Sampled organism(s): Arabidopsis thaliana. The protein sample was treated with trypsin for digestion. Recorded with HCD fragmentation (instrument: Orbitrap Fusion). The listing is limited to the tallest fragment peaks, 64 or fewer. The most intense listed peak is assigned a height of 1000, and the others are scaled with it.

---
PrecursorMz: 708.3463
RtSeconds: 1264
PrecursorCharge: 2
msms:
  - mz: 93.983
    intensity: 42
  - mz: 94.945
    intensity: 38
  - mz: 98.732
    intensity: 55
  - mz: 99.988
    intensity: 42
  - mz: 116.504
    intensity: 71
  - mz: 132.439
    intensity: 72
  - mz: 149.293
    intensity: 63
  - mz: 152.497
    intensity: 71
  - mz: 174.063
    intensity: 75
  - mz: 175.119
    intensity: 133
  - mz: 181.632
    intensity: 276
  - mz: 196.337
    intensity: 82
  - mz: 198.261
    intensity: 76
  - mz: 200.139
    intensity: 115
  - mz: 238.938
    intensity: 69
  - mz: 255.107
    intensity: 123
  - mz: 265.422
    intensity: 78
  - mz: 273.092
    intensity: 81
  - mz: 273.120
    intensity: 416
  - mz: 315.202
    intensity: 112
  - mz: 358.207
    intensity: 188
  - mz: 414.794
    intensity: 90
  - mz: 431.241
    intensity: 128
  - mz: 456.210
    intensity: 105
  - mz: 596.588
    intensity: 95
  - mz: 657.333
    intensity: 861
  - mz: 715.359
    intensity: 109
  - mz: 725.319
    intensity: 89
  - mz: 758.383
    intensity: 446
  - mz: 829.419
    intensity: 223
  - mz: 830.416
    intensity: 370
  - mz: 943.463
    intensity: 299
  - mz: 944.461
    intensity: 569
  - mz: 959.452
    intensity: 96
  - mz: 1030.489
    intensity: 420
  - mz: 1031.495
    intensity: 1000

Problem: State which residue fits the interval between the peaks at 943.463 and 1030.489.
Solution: The interval measures 87.026 and matches serine (S), residue mass 87.032.

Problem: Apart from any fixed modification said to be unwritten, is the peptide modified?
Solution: None.

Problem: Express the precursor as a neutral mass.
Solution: First m/z − 1.00728, then × 2: 1414.678 Da.

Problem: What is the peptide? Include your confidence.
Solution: ASNLSNATPEQQR
Match probability: 99%

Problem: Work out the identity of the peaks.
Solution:
- y1, 175.119
- b3-H2O, 255.107
- b3, 273.120
- y3, 431.241
- b5-NH3, 456.210
- y5, 657.333
- y6, 758.383
- y7, 829.419
- y8, 943.463
- y9, 1030.489

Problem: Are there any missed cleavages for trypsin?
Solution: None present.

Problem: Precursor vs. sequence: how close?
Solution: The calculated m/z equals 708.3473; accordingly, the error equals -1.4 ppm.